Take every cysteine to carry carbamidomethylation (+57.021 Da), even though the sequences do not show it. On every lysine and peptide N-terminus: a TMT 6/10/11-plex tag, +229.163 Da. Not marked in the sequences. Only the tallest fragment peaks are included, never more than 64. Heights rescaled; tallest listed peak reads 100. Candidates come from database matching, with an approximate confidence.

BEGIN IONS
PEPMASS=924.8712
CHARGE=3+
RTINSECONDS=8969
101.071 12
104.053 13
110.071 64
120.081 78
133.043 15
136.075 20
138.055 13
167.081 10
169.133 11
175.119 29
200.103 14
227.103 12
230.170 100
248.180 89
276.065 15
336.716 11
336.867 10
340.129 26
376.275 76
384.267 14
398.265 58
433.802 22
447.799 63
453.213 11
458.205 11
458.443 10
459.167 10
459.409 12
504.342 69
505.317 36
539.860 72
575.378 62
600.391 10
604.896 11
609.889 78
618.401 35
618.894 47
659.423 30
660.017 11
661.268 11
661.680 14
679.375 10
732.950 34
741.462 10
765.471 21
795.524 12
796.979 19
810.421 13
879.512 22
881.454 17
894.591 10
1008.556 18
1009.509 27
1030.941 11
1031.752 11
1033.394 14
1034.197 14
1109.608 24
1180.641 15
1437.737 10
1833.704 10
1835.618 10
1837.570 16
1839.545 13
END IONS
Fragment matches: 376.28 = y1, 505.32 = y2, 618.40 = y3, 765.47 = y4, 879.51 = y5, 1008.56 = y6, 1109.61 = y7, 1180.64 = y8, 1437.74 = y10, 795.52 = b3, 398.27 = b3 2+, 894.59 = b4, 447.80 = b4 2+, 504.34 = b5 2+, 539.86 = b6 2+, 575.38 = b7 2+, 618.89 = b8 2+, 732.95 = b10 2+, 796.98 = b11 2+, 600.39 = y3-H2O, 609.89 = b8-H2O 2+, 659.42 = b9-H2O 2+, 200.10 = QA internal, 101.07 = imm. Q, 110.07 = imm. H, 120.08 = imm. F, 230.17 = cleaved tag
Top candidate: KAHVLAASVEQATENFLEK, 0.90
Mods: only the fixed ones; Theoretical neutral mass: 2771.5790 Da; Precursor mass error: +4.6 ppm; Bonds covered: 16 of 18; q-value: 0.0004; Protein match: Catenin alpha-1 (Ctnna1, P26231); Location: 57-75; Observed mass: 2771.592 Da; Residues whose order the peaks leave open: K1-H3

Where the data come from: Organism: Mus musculus. Experimental condition: material: primary lung fibroblasts; tmt channels: control, hypoosmotic, hyperosmotic, low temperature, high temperature (duplicates) mixed in one run. Protein cleavage by trypsin. The peptide ions were fragmented by HCD; the mass spectrometer was Q Exactive.